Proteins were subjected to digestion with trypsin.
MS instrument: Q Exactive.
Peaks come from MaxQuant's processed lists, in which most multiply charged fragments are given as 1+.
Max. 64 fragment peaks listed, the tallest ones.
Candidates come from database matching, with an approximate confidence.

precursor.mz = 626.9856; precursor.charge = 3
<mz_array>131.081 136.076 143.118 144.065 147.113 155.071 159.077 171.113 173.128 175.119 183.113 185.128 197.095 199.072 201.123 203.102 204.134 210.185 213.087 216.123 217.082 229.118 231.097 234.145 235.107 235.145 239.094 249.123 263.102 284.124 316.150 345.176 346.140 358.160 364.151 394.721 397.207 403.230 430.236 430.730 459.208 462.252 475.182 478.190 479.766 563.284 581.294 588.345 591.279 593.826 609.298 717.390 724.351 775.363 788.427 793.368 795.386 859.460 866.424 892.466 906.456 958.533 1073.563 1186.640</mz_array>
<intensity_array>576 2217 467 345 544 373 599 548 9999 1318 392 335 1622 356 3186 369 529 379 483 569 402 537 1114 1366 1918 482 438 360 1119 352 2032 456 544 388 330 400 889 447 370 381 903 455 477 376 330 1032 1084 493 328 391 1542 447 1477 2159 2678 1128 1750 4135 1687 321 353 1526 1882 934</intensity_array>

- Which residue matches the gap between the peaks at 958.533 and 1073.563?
  It works out to 115.030, which fits aspartate (D) (residue mass 115.027).

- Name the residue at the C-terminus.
  The residue is arginine (R).

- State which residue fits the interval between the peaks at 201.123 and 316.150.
  Gap: 115.027 | Match: aspartate (D) | Residue mass: 115.027

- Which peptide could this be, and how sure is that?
  SLDFTELDVAAEK(cam)IDR (confidence 85%)

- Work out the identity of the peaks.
  a2 173.128
y7 859.460
b2 201.123
y6 788.427
b3 316.150
DF-28 internal 235.107
y9 1073.563
y8 958.533
y1 175.119
DF internal 263.102
TE internal 231.097
y10 1186.640
TELD internal 459.208
VA internal 171.113
DFT-18 internal 346.140
LD internal 229.118
y4 588.345
TE-18 internal 213.087
VA-28 internal 143.118
y3 403.230
y5 717.390
y6^2+ 394.721
b2-18 183.113
y10^2+ 593.826
ELD internal 358.160
y7^2+ 430.236
TE-28 internal 203.102
FT internal 249.123
y8^2+ 479.766
DFT internal 364.151

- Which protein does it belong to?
  Angiotensinogen (AGT, P01019), residues 229 to 244.

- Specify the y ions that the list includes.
  y1, y3, y4, y5, y6, y7, y8, y9 and y10.

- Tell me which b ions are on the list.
  b2 and b3.